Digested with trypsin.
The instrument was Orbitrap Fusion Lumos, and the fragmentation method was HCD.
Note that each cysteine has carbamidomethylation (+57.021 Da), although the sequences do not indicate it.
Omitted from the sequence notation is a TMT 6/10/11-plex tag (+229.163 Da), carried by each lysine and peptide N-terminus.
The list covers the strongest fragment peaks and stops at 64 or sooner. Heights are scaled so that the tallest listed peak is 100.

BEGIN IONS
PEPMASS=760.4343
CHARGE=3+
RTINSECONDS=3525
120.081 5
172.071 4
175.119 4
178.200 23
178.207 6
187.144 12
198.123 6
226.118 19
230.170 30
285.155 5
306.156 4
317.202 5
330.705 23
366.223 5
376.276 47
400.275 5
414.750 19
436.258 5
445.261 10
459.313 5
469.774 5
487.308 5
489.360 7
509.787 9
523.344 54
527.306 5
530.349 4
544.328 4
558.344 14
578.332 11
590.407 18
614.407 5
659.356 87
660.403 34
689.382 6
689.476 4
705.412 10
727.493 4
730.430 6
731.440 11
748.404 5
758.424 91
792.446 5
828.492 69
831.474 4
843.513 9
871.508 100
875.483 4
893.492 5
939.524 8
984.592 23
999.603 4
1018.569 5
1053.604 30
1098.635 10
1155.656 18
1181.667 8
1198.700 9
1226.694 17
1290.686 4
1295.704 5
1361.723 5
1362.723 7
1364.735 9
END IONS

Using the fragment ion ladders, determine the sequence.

The precursor's neutral mass is 2278.281 Da, given m/z 760.4343 and charge 3+.

y ladder, starting at 19.018 for water plus a proton, read from the C-terminus:
y1 376.276: +357.258 = K(+229.16)
y2 523.344: +147.068 = F
y3 660.403: +137.059 = H
y4 731.440: +71.037 = A
y5 828.492: +97.052 = P
y7 1053.604: +225.112 = a mass that would fit P + Q
y(n) 1181.667: +128.063 = a mass that would fit Q, or A + G
y(n) 1295.704: +114.037 = N
MH+ minus the last y ion: 983.58 = residues left unassigned

From a start of one proton (1.007), the b ions read from the N-terminal end:
b2 400.275: +399.268 = a mass that would fit A + V, or G + L/I, after taking off the terminal +229.16
b3 487.308: +87.033 = S
b4 544.328: +57.020 = G
b5 659.356: +115.028 = D
b6 758.424: +99.068 = V
b7 871.508: +113.084 = L/I
b8 984.592: +113.084 = L/I
b9 1098.635: +114.043 = N
b10 1155.656: +57.021 = G
b11 1226.694: +71.038 = A

That gives <gap 399.268>SGDVLLNGA<gap 225.112>PAHFK; these steps do not settle the rest. Any L could be I.

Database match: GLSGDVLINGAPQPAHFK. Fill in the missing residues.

- [TMT6plex]-GL: calculated 399.268, observed 399.268
- PQ: calculated 225.111, observed 225.112
The peptide's calculated mass is 2278.284 Da.

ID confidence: 99%
Fragment annotation: [(120.081, "imm(F)"), (172.071, "NG internal"), (198.123, "PQ-28 internal"), (226.118, "PQ internal"), (230.170, "whole tag"), (285.155, "ING internal"), (306.156, "PAH internal"), (330.705, "y3(2+)"), (366.223, "y4(2+)"), (376.276, "y1"), (400.275, "b2"), (414.750, "y5(2+)"), (459.313, "a3"), (487.308, "b3"), (523.344, "y2"), (527.306, "y7(2+)"), (544.328, "b4"), (659.356, "b5"), (660.403, "y3"), (730.430, "a6"), (731.440, "y4"), (758.424, "b6"), (828.492, "y5"), (843.513, "a7"), (871.508, "b7"), (939.524, "y6-17"), (984.592, "b8"), (1053.604, "y7"), (1098.635, "b9"), (1155.656, "b10"), (1181.667, "y9"), (1198.700, "a11"), (1226.694, "b11"), (1295.704, "y10")]